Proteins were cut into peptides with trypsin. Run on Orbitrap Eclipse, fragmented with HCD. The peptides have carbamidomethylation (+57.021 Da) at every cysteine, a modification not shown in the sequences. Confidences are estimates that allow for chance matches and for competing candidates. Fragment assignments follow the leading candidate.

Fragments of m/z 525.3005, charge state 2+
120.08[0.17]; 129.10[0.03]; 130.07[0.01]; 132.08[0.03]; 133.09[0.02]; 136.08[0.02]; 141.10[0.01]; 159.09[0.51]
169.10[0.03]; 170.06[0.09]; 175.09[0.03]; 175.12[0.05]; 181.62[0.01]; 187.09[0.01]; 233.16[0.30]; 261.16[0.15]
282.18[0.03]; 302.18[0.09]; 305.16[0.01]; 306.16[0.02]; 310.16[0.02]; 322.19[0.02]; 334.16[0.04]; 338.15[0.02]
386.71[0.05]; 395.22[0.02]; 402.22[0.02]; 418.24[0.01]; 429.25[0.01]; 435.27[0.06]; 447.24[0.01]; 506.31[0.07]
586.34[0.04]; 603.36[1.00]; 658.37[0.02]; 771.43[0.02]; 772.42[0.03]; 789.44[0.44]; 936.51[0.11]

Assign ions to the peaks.
y1 (175.12) | y2 (322.19) | y3 (435.27) | y4 (506.31) | y5 (603.36) | y5 2+ (302.18) | y6 (789.44) | y6 2+ (395.22) | y7 (936.51) | b2 (261.16) | b3 (447.24) | y2-NH3 (305.16) | y3-NH3 (418.24) | y5-NH3 (586.34) | y6-NH3 (772.42) | y6-NH3 2+ (386.71) | a2 (233.16) | PA-CO internal (141.10) | PA internal (169.10) | PAL internal (282.18) | FW-CO internal (306.16) | FW internal (334.16) | PALF internal (429.25) | imm F (120.08) | imm W (159.09)

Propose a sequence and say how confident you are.
- IFWPALFR: near certain

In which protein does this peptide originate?
LD38689p (TTLL12, Q7JVG6), residues 26 to 33.

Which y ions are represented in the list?
y1, y2, y3, y4, y5, y6 and y7.

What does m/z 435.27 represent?
m/z 435.27 is assigned as y3, that is, the last 3 residues (LFR), charge 1+.